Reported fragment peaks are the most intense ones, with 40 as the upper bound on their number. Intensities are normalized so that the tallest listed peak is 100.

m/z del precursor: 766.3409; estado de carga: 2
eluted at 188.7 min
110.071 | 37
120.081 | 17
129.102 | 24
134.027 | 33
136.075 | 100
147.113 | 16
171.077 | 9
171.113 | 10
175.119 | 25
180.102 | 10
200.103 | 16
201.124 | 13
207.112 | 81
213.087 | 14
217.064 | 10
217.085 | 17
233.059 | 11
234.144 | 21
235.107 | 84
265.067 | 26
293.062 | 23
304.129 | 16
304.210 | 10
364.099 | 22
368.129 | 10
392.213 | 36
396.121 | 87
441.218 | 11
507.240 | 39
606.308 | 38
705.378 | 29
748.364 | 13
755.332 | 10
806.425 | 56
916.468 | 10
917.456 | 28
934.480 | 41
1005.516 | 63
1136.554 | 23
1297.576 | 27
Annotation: y1-18 (129.10), imm Y (136.08), y1 (147.11), internal AQ (200.10), internal TV (201.12), a2 (207.11), internal AC(+58.01) (233.06), y2 (234.14), b2 (235.11), internal C(+58.01)M-28 (265.07), internal C(+58.01)M (293.06), internal AC(+58.01)M (364.10), a3 (368.13), y4 (392.21), b3 (396.12), y5 (507.24), y6 (606.31), y7 (705.38), y8 (806.43), y9-18 (916.47), y9-17 (917.46), y9 (934.48), y10 (1005.52), y11 (1136.55), y12 (1297.58)
Proposed sequence: YAC(+58.01)MAQTVVDSASK (confident, 99%)
Modifications: carboxymethylation on C3
Protein match: Contactin-3 (CNTN2, U3E7A1)
Organism: Callithrix jacchus
Neutral mass: 1530.667 Da

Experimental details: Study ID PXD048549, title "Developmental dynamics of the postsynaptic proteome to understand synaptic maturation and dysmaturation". Organisms in this study: Callithrix jacchus and Mus musculus. Postsynaptic density purified by differential and sucrose gradient centrifugation; reduction, carboxymethylation, desalting, trypsin digestion; nano-LC C18 250 min gradient on Q Exactive HF-X, positive mode, top-10 data-dependent acquisition, label-free quantification. Sample details: health: normal; time: adult; extract: postsynaptic density fraction. Protease: trypsin. The fragmentation method was HCD, and the measurements were made on Q Exactive HF-X.